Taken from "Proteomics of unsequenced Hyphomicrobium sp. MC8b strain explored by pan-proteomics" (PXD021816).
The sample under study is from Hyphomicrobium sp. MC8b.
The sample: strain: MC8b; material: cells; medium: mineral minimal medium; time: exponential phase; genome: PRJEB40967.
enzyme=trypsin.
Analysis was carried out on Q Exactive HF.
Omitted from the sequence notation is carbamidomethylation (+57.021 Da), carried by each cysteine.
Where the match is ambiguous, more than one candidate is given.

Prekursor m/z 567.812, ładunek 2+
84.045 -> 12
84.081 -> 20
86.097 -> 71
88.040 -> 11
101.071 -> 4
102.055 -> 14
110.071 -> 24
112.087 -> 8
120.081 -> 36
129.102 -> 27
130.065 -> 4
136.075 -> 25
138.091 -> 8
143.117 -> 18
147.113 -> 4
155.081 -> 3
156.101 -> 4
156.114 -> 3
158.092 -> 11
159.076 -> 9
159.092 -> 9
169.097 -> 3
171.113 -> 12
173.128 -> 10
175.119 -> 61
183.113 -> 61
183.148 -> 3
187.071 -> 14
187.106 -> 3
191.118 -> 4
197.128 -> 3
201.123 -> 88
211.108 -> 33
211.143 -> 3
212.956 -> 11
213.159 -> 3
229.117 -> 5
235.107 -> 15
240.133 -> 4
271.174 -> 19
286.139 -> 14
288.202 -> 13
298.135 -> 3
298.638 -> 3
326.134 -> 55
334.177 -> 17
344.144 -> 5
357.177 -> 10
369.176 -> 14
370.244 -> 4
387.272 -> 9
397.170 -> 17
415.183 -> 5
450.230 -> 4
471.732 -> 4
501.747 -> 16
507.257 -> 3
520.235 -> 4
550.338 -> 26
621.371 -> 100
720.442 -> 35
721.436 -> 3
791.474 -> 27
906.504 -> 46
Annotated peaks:
  84.045 imm E-H2O
  86.097 imm L/I
  88.040 imm D
  102.055 a1
  112.087 imm R-NH3
  136.075 imm Y
  143.117 internal AV-CO
  158.092 y1-NH3
  159.076 internal DA-CO
  171.113 internal AV
  175.119 y1
  187.071 internal DA
  201.123 a2
  211.108 b2-H2O
  213.159 internal VL
  229.117 b2
  235.107 internal AY
  271.174 y2-NH3
  286.139 internal VDA
  288.202 y2
  326.134 b3-H2O
  334.177 internal VAY
  344.144 b3
  357.177 internal DAVA
  370.244 y3-NH3
  387.272 y3
  397.170 b4-H2O
  415.183 b4
  550.338 y4
  621.371 y5
  720.442 y6
  791.474 y7
  906.504 y8
Best candidate: EVDAVAYVLR (secure, 99%)
Modified residues: none
Chemical formula: C51H83N13O16
Theoretical neutral mass: 1133.6081 Da
Intensity explained: 73%
Backbone bonds with an ion: 8 of 9
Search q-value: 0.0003
Precursor neutral mass: 1133.609 Da
Residues whose order the peaks leave open: E1-V2